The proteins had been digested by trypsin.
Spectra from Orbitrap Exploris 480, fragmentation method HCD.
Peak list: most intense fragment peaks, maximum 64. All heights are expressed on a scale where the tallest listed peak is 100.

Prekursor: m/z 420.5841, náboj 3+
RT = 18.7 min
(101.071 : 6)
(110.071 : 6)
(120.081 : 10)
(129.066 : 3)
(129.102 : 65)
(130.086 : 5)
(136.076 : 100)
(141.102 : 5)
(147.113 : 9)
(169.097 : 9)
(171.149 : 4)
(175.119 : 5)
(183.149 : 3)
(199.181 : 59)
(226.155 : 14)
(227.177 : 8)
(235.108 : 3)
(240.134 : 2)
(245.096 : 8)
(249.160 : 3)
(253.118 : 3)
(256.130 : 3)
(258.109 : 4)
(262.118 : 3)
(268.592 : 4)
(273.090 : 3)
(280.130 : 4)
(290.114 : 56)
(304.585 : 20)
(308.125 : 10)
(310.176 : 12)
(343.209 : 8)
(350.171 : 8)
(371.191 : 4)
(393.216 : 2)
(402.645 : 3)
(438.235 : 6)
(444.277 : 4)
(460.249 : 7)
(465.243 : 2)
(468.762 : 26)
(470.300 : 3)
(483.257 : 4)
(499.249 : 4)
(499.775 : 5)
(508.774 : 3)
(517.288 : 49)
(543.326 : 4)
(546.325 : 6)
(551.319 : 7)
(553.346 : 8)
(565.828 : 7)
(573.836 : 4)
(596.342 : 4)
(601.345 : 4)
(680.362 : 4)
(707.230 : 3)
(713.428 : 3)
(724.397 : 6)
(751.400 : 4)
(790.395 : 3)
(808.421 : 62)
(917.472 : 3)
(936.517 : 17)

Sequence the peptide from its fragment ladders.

Precursor m/z 420.5841, charge 3+, neutral mass 1258.730 Da.

The y ladder begins at 19.018 (water plus a proton) and is read from the C-terminus:
y1 147.113: +128.095 = K
y2 310.176: +163.063 = Y
y3 438.235: +128.059 = Q
y4 551.319: +113.084 = L/I
y5 680.362: +129.043 = E
y6 751.400: +71.038 = A
y7 808.421: +57.021 = G
y8 936.517: +128.096 = K
Gap between the last y ion and the whole peptide (MH+): 323.22 = an open gap

These singly charged ions give only part of the sequence: {323.22}KGAELQYK. L stands for leucine or isoleucine, which have the same mass.

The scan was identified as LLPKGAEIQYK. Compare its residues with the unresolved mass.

323.22: LLP, 323.221 by calculation
The whole peptide comes to 1258.729 Da, against 1258.730 measured.

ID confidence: 99%
Explained peaks: 101.071 [imm. Q], 129.066 [internal-GA], 129.102 [y1-H2O], 130.086 [y1-NH3], 136.076 [imm. Y], 147.113 [y1], 199.181 [a2], 226.155 [internal-PK], 227.177 [b2], 258.109 [internal-GAE], 310.176 [y2], 371.191 [internal-EIQ], 438.235 [y3], 460.249 [y8-NH3++], 468.762 [y8++], 483.257 [internal-PKGAE], 508.774 [y9-NH3++], 517.288 [y9++], 551.319 [y4], 573.836 [y10++], 596.342 [internal-PKGAEI], 680.362 [y5], 751.400 [y6], 808.421 [y7], 936.517 [y8]